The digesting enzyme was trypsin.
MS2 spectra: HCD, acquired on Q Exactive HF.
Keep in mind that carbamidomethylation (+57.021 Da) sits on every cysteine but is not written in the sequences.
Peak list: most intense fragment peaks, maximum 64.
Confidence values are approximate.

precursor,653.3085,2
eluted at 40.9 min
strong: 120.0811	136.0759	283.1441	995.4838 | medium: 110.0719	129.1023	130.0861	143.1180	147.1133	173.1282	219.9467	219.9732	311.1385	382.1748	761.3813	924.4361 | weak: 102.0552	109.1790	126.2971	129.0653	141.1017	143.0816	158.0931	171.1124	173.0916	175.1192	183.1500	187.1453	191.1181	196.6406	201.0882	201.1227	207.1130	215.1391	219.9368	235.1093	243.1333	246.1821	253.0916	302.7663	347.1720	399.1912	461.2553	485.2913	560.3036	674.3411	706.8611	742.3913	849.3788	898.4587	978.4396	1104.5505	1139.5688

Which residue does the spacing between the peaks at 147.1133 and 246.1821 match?
Taking the difference yields 99.0688, in agreement with valine (V), residue mass 99.0684.

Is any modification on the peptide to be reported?
The answer is no.

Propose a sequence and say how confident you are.
YFAYSNGQEVK - very high

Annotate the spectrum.
  102.0552 imm E
  120.0811 imm F
  129.1023 y1-H2O
  130.0861 y1-NH3
  136.0759 imm Y
  147.1133 y1
  207.1130 internal AY-CO
  235.1093 internal AY
  246.1821 y2
  283.1441 a2
  311.1385 b2
  382.1748 b3
  560.3036 y5
  674.3411 y6
  761.3813 y7
  924.4361 y8
  978.4396 y9-NH3
  995.4838 y9

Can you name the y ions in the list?
y1, y2, y5, y6, y7, y8 and y9.

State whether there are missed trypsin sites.
The peptide contains none.

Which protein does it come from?
Eukaryotic translation initiation factor 2A (eIF2A, Q9VNX8), residues 57 to 67.